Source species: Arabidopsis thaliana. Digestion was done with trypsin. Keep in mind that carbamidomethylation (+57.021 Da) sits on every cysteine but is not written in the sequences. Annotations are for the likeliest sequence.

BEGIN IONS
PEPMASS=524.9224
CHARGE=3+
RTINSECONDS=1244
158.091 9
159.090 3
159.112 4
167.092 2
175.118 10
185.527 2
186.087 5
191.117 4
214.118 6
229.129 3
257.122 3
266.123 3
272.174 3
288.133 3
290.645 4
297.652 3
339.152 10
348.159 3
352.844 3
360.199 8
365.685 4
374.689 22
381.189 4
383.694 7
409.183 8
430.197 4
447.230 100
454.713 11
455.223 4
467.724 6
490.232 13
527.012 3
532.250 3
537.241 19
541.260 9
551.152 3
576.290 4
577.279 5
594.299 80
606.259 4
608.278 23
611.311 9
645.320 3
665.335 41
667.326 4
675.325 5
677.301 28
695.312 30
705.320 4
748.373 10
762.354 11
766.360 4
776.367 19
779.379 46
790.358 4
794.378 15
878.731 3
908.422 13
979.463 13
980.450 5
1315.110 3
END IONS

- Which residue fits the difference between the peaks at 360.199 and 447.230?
  Observed 87.031, residue mass 87.032, matched to serine (S).

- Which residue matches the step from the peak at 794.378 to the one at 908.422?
  The observed gap, 114.044, agrees with the residue mass of asparagine (N), 114.043.

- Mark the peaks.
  {"175.118": "y1 +R", "360.199": "y3 +NA", "447.230": "y4 +S", "594.299": "y5 +F", "297.652": "y5²⁺", "665.335": "y6 +A", "779.379": "y7 +N", "409.183": "b4", "537.241": "b5 +Q", "608.278": "b6 +A", "695.312": "b7 +S", "348.159": "b7²⁺", "794.378": "b8 +V", "908.422": "b9 +N", "454.713": "b9²⁺", "979.463": "b10 +A", "490.232": "b10²⁺", "158.091": "y1-NH3", "229.129": "y2-NH3", "576.290": "y5-H2O", "762.354": "y7-NH3", "381.189": "y7-H2O²⁺", "677.301": "b7-H2O", "339.152": "b7-H2O²⁺", "776.367": "b8-H2O", "186.087": "int NA", "214.118": "int VN", "266.123": "int HQ"}

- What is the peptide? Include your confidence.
  AAEHQASVNAFSNAR (0.99)

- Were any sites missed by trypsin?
  Count: 0.

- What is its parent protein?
  (thale cress) hypothetical protein (AXX17_At5g56720, A0A178UDG0), residues 219 to 233.